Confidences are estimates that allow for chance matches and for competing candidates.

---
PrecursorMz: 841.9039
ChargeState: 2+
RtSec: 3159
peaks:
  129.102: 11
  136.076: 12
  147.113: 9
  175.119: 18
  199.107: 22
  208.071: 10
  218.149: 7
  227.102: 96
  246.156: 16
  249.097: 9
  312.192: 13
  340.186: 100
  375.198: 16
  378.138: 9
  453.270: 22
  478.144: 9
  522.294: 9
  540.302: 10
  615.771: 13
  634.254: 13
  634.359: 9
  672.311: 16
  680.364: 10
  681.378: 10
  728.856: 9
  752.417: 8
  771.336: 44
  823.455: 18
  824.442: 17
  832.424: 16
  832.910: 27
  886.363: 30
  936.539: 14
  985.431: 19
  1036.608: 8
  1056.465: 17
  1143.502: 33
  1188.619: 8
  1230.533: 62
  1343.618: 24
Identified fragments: 175.12 -> y1 +R, 246.16 -> y2 +A, 375.20 -> y3 +E, 771.34 -> y7, 886.36 -> y8 +D, 985.43 -> y9 +V, 1056.47 -> y10 +A, 1143.50 -> y11 +S, 1230.53 -> y12 +S, 615.77 -> y12++, 1343.62 -> y13 +L, 672.31 -> y13++, 728.86 -> y14++ +L, 227.10 -> b2 +(+26)-EA, 340.19 -> b3 +L, 453.27 -> b4 +L, 540.30 -> b5 +S, 522.29 -> b5-H2O, 680.36 -> b7-H2O, 199.11 -> a2, 312.19 -> a3
Rank 1: (+26)-EALLSSAVDHGSDEAR
Probability correct: 90%
Alternative assignments: none found
Calculated mass: 1681.7907 Da | Error: +1.5 ppm | Intensity explained: 73% | From protein: T-complex protein 1 subunit beta (Cct2, P80314) | Observed mass: 1681.793 Da | Residues whose order the peaks leave open: E1-A2, H10-D13

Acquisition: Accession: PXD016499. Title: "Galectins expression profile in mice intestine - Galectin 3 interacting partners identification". The biological material was derived from Mus musculus. Conditions of this sample: strain: C57BL/6; material: jejunum enterocytes. enzyme=trypsin. The technique used to fragment the peptides was HCD.